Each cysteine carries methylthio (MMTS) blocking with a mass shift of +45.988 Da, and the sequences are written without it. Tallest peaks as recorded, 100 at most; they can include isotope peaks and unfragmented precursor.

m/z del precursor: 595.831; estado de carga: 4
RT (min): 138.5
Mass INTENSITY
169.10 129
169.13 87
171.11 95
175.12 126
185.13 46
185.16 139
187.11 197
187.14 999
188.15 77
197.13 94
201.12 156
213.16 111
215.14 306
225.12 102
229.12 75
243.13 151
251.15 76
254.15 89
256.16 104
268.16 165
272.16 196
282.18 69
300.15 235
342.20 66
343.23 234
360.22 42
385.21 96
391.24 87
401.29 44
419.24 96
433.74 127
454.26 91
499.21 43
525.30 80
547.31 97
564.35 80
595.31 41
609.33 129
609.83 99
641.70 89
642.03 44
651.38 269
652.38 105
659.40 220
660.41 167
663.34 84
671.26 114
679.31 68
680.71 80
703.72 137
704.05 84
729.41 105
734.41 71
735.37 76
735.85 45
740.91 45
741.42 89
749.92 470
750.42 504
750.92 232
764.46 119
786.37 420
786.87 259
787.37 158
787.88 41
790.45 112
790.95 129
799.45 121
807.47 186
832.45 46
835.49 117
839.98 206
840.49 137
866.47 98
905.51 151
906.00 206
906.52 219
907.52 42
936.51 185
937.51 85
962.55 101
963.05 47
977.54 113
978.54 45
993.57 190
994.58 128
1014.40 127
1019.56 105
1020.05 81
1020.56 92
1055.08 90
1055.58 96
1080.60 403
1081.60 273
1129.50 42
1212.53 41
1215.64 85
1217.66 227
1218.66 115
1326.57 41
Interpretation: TGLADLMVLRPSIFHEKEPVK [confident, 99%]
Modifications: none
Calculated monoisotopic mass: 2379.2984 Da
Explained intensity: 18%
Backbone bonds with an ion: 9 of 20
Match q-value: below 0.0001
From protein: Glucose-signaling factor 2 (GSF2, Q04697)
Observed mass: 2379.295 Da
Order taken from the database: T1-G2, A4-D5, L9-F14, E16-E18, P19-K21
Peak identities:
- b3-H2O+, 254.15
- b3+, 272.16
- y3+, 343.23
- y7++, 433.74
- y4-H2O+, 454.26
- y16+++, 641.70
- y16+++ M+1, 642.03
- y18+++, 703.72
- y6+, 729.41
- y19+++, 741.42
- y13++, 790.45
- y13++ M+1, 790.95
- y14++, 839.98
- y14++ M+1, 840.49
- y7+, 866.47
- y15++, 905.51
- y15++ M+1, 906.00
- y18++, 1055.08
- y18++ M+1, 1055.58

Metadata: Sample source (organism): Saccharomyces cerevisiae. Conditions of this sample: material: whole cell lysate, affinity pulldown eluate; medium: YPD; time: mid-exponential phase. Enzyme used for proteolysis: trypsin. The mass spectrometer was Q Exactive.